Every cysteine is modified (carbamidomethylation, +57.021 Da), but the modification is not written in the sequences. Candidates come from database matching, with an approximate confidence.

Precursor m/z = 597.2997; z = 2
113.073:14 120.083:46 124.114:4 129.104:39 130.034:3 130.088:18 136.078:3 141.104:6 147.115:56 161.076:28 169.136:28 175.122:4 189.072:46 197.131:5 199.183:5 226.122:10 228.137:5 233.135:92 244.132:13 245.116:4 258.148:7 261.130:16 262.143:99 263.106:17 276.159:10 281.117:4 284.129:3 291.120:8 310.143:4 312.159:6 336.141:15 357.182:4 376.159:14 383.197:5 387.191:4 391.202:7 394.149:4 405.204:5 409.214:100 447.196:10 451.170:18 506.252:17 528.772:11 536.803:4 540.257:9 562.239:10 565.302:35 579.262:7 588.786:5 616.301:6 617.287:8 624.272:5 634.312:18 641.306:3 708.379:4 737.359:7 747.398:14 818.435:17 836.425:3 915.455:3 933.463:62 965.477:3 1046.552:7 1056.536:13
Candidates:
* M[Oxidation]IDAIQTEEK	99%
Mods: oxidation on M1 | Formula: C49H84N12O20S | Calculated mass: 1192.5646 Da | Precursor error: +17.0 ppm | Explained intensity: 45% | Cleavages seen: 9 of 9 | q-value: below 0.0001 | Protein's organism: Carnobacterium divergens | Observed mass: 1192.585 Da
Fragment annotation: 147.115 (y1); 276.159 (y2); 405.204 (y3); 506.252 (y4); 634.312 (y5); 747.398 (y6); 818.435 (y7); 933.463 (y8); 1046.552 (y9); 261.130 (b2); 376.159 (b3); 447.196 (b4); 129.104 (y1-H2O); 130.088 (y1-NH3); 258.148 (y2-H2O); 387.191 (y3-H2O); 616.301 (y5-H2O); 617.287 (y5-NH3); 915.455 (y8-H2O); 197.131 (b2-CH4SO); 312.159 (b3-CH4SO); 383.197 (b4-CH4SO); 233.135 (a2); 565.302 (p-CH4SO²⁺); 588.786 (p-NH3²⁺)
Probable second peptide in the scan: INEVLNM[Oxidation]ESK (2+, m/z 596.81): 228.137 (b2); 357.182 (b3); 624.272 (y5); 737.359 (y6); 836.425 (y7); 965.477 (y8)

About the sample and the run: Sample conditions: material: bacterial cells; medium: meat simulation medium; time: exponential growth phase. Protease for the digest: trypsin. Instrument used: Q Exactive HF-X. Fragmentation used: HCD.